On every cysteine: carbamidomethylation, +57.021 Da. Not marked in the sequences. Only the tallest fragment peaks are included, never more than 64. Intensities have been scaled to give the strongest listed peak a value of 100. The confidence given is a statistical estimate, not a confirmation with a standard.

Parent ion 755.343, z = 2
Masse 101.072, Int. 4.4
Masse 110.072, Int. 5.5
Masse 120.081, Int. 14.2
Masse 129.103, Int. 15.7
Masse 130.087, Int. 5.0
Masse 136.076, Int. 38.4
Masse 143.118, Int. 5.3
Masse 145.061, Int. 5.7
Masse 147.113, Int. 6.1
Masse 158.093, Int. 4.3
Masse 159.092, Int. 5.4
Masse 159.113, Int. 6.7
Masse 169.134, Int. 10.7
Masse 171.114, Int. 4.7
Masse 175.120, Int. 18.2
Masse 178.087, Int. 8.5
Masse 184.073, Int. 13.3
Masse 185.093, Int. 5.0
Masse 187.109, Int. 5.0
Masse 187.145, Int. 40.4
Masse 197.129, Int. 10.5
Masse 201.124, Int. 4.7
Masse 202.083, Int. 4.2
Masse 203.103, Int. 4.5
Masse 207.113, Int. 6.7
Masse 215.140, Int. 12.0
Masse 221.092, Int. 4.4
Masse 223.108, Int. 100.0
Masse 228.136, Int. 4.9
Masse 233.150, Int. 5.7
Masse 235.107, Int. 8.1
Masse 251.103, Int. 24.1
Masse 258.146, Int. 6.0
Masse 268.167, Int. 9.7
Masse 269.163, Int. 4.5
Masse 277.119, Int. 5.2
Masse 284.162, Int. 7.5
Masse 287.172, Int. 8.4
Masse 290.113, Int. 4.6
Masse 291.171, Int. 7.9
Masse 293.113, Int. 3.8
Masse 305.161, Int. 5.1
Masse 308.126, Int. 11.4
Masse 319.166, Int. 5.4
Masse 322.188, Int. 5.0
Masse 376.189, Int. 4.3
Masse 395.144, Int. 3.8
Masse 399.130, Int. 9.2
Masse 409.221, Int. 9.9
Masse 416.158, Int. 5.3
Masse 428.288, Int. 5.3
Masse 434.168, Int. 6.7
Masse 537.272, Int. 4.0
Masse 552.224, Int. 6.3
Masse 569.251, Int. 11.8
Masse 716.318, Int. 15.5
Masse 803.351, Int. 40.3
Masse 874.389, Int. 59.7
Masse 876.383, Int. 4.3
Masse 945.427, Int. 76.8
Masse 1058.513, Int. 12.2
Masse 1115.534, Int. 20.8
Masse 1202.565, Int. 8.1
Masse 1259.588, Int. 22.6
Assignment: SYGSGLAASFCSFR (99%)
Bonds covered: 12 of 13
Termini: one end was not made by the enzyme
Fragment assignments: 223.108 (a(2)), 945.427 (y(8)), 874.389 (y(7)), 803.351 (y(6)), 136.076 (imm Y), 251.103 (b(2)), 1259.588 (y(12)), 1115.534 (y(10)), 175.120 (y(1)), 716.318 (y(5)), 120.081 (imm F), 184.073 (int. GSG-18), 1058.513 (y(9)), 569.251 (y(4)), 308.126 (b(3)), 409.221 (y(3)), 1202.565 (y(11)), 235.107 (int. SF), 207.113 (int. SF-28), 434.168 (b(5)-18), 552.224 (y(4)-17), 258.146 (int. SGL), 145.061 (int. GS), 143.118 (int. GL-28), 305.161 (y(2)-17), 322.188 (y(2)), 171.114 (int. GL), 290.113 (b(3)-18), 221.092 (int. YG), 158.093 (y(1)-17), 202.083 (int. GSG)

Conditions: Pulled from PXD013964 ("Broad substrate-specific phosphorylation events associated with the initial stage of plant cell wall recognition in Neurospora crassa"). The sample was prepared from Neurospora crassa. Conditions of this sample: strain: FGSC 2489; genotype: wild type; medium: Vogel's salts, pre-grown on 2% sucrose; treatment: cellobiose; dose: 0.5%; time: 2 minute. Digestion protease: trypsin. Spectra from Q Exactive.